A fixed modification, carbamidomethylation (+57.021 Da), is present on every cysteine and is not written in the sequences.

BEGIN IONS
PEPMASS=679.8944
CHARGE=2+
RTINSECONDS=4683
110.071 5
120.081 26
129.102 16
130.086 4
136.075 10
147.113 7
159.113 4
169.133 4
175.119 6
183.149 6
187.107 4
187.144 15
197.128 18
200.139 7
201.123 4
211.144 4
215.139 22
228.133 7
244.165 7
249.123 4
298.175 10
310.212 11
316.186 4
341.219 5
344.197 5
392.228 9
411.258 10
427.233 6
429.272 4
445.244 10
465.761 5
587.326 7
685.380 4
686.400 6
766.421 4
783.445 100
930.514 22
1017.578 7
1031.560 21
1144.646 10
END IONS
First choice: ITLTFPVINNAR (high, 99%)
Mods: none
Formula: C62H103N17O17
Calculated monoisotopic mass: 1357.7718 Da
Share of listed intensity explained: 78%
Source protein: 6-phosphogluconolactonase (100119366, A0A7M7G857)
Order not shown by the fragments: I1-T2, I8-A11
Assigned peaks:
120.081	immonium F
175.119	y1
187.144	a2
197.128	b2-H2O
200.139	internal IN-CO
215.139	b2
228.133	internal IN
249.123	internal TF
298.175	internal TLT-H2O
310.212	b3-H2O
316.186	internal TLT
344.197	internal FPV
392.228	y7++
411.258	b4-H2O
429.272	b4
445.244	internal TFPV
465.761	y8++
587.326	y5
686.400	y6
766.421	y7-NH3
783.445	y7
930.514	y8
1031.560	y9
1144.646	y10

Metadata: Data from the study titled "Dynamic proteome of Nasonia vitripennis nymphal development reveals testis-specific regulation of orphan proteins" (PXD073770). The sample originates from Nasonia vitripennis. Proteins were cut into peptides with trypsin. Spectra were acquired on Q Exactive HF.